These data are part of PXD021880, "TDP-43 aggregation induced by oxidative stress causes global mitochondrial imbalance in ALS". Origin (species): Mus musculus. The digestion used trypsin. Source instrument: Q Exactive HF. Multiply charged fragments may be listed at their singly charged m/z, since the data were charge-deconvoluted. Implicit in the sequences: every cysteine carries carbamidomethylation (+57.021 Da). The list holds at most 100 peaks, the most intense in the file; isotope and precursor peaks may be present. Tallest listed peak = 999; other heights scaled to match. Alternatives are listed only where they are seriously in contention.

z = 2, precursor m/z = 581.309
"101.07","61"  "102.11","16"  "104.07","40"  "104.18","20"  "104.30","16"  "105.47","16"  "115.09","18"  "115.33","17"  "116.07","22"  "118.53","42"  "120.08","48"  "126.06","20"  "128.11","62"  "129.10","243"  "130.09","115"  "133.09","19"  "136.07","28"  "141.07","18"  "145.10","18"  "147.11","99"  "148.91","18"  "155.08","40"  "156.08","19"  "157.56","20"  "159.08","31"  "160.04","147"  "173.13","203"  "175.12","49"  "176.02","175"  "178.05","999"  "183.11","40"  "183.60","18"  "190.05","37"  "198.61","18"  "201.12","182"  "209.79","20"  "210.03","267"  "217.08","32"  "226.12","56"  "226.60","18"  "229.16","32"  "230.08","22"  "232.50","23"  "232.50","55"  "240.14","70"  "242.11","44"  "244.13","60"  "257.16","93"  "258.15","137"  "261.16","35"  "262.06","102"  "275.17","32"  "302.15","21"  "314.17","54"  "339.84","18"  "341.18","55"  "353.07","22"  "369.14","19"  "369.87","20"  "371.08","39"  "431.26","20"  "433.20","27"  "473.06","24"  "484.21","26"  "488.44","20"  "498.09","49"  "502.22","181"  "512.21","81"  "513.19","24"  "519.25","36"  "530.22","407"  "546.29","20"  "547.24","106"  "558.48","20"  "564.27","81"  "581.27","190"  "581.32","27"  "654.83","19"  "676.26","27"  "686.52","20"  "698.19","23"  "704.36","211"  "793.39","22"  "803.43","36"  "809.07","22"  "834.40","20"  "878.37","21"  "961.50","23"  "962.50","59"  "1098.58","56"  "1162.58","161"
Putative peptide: KETSAVAEAQK (prob. 90%)
Modified residues: none
Formula: C48H84N14O19
Calculated monoisotopic mass: 1160.6037 Da
Share of listed intensity explained: 16%
Protein's organism: Mus musculus
Residues the ladder does not order: K1-E2, S4-V6, A7-A9
Ions assigned: immonium Q = 101.07, y1-18 = 129.10, y1-17 = 130.09, y1 = 147.11, b2-18 = 240.14, y2-18 = 257.16, b2 = 258.15, y2 = 275.17, b3-18 = 341.18, y5 = 546.29, p^2 = 581.32, y8 = 803.43